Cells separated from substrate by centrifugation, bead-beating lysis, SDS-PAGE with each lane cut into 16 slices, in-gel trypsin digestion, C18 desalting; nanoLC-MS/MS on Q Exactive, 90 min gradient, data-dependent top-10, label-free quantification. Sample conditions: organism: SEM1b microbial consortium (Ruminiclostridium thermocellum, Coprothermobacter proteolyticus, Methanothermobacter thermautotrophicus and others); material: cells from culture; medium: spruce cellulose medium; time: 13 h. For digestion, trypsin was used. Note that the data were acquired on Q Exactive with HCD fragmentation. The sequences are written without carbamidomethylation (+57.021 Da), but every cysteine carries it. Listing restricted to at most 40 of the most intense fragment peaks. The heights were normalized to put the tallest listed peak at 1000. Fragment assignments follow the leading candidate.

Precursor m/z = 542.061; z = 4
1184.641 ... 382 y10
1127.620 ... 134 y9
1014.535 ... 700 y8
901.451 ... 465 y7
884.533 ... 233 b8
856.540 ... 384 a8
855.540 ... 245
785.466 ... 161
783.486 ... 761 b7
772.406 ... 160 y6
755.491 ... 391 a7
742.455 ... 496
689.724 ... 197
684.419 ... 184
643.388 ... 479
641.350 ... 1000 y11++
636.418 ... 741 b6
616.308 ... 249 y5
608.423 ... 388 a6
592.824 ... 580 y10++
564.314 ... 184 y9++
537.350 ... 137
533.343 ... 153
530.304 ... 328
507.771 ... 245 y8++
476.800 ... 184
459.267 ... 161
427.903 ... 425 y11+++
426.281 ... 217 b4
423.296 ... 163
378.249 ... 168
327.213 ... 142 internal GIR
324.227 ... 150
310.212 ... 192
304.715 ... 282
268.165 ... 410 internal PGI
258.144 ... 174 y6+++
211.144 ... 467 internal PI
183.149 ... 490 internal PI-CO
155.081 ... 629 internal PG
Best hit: VGIRPIFTPGIIERPGWEK [very high, 99%]
Mods: none
Elemental formula: C102H161N27O25
Monoisotopic mass: 2164.2157 Da
Matched intensity: 73%
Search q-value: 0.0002
From protein: Amidohydrolase family, putative (COPRO5265_0712, B5Y8G3)
Protein's organism: Coprothermobacter proteolyticus
Order not shown by the fragments: V1-R4, P5-I6, P15-K19